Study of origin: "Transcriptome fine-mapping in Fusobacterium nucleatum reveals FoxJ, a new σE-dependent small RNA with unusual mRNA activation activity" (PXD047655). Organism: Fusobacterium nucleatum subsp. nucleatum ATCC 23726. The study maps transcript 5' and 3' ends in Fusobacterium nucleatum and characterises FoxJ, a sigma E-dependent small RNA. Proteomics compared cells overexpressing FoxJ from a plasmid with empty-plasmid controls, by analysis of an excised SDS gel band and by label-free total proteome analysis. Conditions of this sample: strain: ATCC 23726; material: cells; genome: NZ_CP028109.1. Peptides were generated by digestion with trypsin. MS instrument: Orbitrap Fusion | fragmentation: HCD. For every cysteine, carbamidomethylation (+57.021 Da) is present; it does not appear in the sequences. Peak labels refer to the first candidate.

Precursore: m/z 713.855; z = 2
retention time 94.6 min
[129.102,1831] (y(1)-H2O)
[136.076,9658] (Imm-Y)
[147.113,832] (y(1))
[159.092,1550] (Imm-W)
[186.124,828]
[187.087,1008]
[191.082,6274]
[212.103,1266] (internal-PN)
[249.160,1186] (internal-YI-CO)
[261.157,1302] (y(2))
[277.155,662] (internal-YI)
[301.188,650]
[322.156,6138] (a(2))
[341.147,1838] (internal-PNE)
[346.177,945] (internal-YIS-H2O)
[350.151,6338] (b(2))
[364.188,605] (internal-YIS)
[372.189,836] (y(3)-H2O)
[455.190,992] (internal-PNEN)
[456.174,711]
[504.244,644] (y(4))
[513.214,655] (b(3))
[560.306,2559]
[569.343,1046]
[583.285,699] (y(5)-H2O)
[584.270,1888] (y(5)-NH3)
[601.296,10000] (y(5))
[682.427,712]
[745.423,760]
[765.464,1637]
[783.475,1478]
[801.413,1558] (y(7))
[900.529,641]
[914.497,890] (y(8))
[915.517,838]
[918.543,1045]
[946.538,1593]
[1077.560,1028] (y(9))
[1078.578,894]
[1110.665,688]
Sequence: YWYISIPNENK - 99%
Calculated mass: 1425.6929 Da
Cleavages seen: 7 of 10
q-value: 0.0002
Precursor neutral mass: 1425.695 Da
Likely also present: RVEIALTYIYGIGKPTSQK (3+, m/z 713.07): y(5) 560.306, b(5) 569.343, b(6) 682.427, y(7) 745.423, b(7) 783.475, b(8) 946.538